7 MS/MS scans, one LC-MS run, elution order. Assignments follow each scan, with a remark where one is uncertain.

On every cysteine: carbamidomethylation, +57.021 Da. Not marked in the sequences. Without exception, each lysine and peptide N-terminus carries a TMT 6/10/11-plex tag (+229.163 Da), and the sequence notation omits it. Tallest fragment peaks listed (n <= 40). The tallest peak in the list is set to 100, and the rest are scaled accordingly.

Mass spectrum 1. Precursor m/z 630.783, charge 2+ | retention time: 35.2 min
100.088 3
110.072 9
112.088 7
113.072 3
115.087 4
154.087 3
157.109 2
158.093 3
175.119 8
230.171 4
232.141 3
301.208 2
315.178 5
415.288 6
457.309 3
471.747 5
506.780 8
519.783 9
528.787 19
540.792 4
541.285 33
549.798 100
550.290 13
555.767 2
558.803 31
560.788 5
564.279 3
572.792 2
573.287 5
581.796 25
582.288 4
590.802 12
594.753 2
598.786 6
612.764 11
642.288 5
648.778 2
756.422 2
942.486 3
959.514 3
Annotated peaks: 175.119 y1 +R; 232.141 y2 +G; 301.208 b1 +A; 457.309 b2 +R; 157.109 y1-H2O; 158.093 y1-NH3; 315.178 y3-CH4SO; 581.796 prec-H3PO4^2; 598.786 prec-CH4SO^2; 112.088 imm R-NH3; 230.171 tag ion
Assignment: ARS[Phospho]EEM[Oxidation]GR
Conf.: good

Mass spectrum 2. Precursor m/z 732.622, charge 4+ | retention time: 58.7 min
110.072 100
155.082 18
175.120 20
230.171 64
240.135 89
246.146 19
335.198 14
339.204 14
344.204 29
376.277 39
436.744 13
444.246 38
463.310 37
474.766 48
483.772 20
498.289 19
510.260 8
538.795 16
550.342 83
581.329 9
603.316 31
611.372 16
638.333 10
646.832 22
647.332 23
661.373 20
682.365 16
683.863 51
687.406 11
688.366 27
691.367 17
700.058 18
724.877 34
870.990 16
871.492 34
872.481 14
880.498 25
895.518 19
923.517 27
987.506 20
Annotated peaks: 376.277 y1 +K; 463.310 y2 +S; 550.342 y3 +S; 687.406 y4 +H; 344.204 y4^2; 872.481 y6 +GQ; 436.744 y6^2; 987.506 y7 +D; 691.367 y11^2; 335.198 y4-H2O^2; 682.365 y11-H2O^2; 474.766 b6-H3PO4^2; 538.795 b7-H3PO4^2; 603.316 b8-H3PO4^2; 646.832 b9-H3PO4^2; 724.877 b11-H3PO4^2; 155.082 GP internal; 510.260 PPSLD internal; 110.072 imm H; 230.171 tag ion; 647.332 b9-H3PO4^2 isotope
Assignment: RQLS[Phospho]HDQESVGPPSLDGQHSSK
Conf.: firm

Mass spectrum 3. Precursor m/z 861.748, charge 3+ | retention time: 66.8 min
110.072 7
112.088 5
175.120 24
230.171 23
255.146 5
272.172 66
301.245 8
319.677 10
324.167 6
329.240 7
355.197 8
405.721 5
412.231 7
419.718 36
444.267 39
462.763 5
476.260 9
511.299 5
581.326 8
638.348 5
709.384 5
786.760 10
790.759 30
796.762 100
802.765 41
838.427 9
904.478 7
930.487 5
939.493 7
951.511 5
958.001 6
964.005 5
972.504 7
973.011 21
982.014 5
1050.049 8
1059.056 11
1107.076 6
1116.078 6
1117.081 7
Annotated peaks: 175.120 y1 +R; 272.172 y2 +P; 329.240 b1 +V; 444.267 b2 +D; 581.326 b3 +H; 638.348 b4 +G; 319.677 b4^2; 709.384 b5 +A; 355.197 b5^2; 838.427 b6 +E; 419.718 b6^2; 951.511 b7 +I; 476.260 b7^2; 255.146 y2-NH3; 412.231 y4-H3PO4; 511.299 y5-H3PO4; 301.245 a1; 110.072 imm H; 112.088 imm R-NH3; 230.171 tag ion
Assignment: VDHGAEIITQS[Phospho]PSRSSVAS[Phospho]PR
Conf.: speculative
Other possibilities: VDHGAEIITQSPSRSS[Phospho]VAS[Phospho]PR [speculative]; VDHGAEIITQSPSRS[Phospho]SVAS[Phospho]PR [speculative]; VDHGAEIITQSPS[Phospho]RSSVAS[Phospho]PR [speculative]

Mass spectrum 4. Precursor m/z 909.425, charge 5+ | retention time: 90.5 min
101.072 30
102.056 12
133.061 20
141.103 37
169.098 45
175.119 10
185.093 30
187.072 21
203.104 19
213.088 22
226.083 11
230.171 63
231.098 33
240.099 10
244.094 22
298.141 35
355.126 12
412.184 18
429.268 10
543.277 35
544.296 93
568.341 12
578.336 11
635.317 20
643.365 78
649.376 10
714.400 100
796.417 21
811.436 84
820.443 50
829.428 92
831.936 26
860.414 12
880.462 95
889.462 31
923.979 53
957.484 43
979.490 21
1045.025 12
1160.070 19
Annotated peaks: 578.336 y3 +KSD; 649.376 y4 +A; 568.341 y6^2 +KE; 429.268 b2 +QA; 544.296 b3 +D; 643.365 b4 +V; 714.400 b5 +A; 829.428 b6 +D; 957.484 b7 +Q; 796.417 y10-H3PO4^2; 831.936 y11-H3PO4^2; 880.462 y12-H3PO4^2; 923.979 y13-H3PO4^2; 1045.025 y15-H3PO4^2; 1160.070 y17-H3PO4^2; 141.103 PA-CO internal; 169.098 PA internal; 185.093 SP internal; 187.072 AD internal; 203.104 TT internal; 213.088 TE-H2O internal; 231.098 TE internal; 244.094 DQ internal; 298.141 PAE internal; 412.184 PAEN internal; 101.072 imm Q; 102.056 imm E; 230.171 tag ion
Assignment: QADVADQQTTELPAENGETENQSPAS[Phospho]EEEKEAKSD
Conf.: good

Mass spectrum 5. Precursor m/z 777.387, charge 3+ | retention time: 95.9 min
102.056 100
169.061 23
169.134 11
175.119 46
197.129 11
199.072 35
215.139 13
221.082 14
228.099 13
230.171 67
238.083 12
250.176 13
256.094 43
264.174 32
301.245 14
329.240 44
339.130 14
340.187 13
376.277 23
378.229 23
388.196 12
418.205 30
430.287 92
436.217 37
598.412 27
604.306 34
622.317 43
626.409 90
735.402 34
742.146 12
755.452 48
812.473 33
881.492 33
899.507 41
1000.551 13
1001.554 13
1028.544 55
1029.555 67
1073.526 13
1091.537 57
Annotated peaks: 175.119 y1 +R; 436.217 y4 +SSS; 622.317 y6 +SV; 735.402 y7 +L; 329.240 b1 +V; 430.287 b2 +T; 626.409 b4 +PV; 755.452 b5 +E; 812.473 b6 +G; 899.507 b7 +S; 1028.544 b8 +E; 418.205 y4-H2O; 604.306 y6-H2O; 1091.537 y11-H3PO4; 881.492 b7-H2O; 301.245 a1; 598.412 a4; 1000.551 a8; 169.134 PV-CO internal; 197.129 PV internal; 102.056 imm E; 230.171 tag ion; 1001.554 a8 isotope; 1029.555 b8 isotope
Assignment: VTPVEGSEIGSET[Phospho]LSVSSSR
Conf.: tentative
Other possibilities: VTPVEGSEIGS[Phospho]ETLSVSSSR [tentative]

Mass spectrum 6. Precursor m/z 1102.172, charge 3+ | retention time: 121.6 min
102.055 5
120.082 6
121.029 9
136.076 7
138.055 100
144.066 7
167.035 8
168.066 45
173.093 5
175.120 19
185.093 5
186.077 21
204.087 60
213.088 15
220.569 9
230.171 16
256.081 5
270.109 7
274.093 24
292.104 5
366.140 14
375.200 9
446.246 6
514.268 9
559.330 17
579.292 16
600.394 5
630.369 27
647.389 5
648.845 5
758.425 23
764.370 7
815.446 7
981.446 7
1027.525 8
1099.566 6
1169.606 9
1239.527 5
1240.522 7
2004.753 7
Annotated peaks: 175.120 y1 +R; 375.200 y3 +AE; 579.292 y5 +GF; 764.370 y7 +AN; 1239.527 y12; 446.246 b2 +ES; 559.330 b3 +L; 630.369 b4 +A; 758.425 b5 +Q; 815.446 b6 +G; 1027.525 b8 +PD; 1169.606 b10 +AA; 270.109 GPD internal; 102.055 imm E; 120.082 imm F; 230.171 tag ion; 1240.522 y12 isotope
Assignment: ESLAQGPDAATADELS[Phospho]SLGSDSEANGFAER
Conf.: speculative
Other possibilities: ESLAQGPDAATADELSS[Phospho]LGSDSEANGFAER [speculative]; ESLAQGPDAAT[Phospho]ADELSSLGSDSEANGFAER [speculative]

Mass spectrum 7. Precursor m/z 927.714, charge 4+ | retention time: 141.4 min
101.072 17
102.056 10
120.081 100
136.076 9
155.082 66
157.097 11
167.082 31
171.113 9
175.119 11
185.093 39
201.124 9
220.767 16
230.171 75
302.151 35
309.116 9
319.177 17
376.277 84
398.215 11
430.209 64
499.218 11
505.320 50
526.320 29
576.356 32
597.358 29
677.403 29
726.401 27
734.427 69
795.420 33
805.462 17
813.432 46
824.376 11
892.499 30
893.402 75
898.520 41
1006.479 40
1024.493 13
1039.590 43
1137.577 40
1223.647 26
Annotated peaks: 376.277 y1 +K; 505.320 y2 +E; 576.356 y3 +A; 677.403 y4 +T; 734.427 y5 +G; 805.462 y6 +A; 892.499 y7 +S; 1223.647 y10 +PSF; 824.376 b6; 1024.493 b8 +SL; 1137.577 b9 +I; 526.320 b4-H3PO4; 597.358 b5-H3PO4; 726.401 b6-H3PO4; 813.432 b7-H3PO4; 893.402 b7-H2O; 1006.479 b8-H2O; 155.082 PG internal; 157.097 PS-CO internal; 167.082 PS-H2O internal; 185.093 PS internal; 201.124 SL internal; 302.151 PGF internal; 430.209 PGFQ internal; 499.218 PTQGD internal; 101.072 imm Q; 102.056 imm E; 120.081 imm F; 230.171 tag ion
Assignment: LGGS[Phospho]AESLIPGFQPTQGDAFTTPSFSAGTAEK
Conf.: good

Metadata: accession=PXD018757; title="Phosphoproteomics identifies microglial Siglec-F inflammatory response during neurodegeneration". The sample under study is from Mus musculus. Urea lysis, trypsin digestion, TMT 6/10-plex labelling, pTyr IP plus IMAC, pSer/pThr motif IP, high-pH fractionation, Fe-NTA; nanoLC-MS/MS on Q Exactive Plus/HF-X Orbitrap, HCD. Proteolytic enzyme: trypsin. Fragmentation: HCD.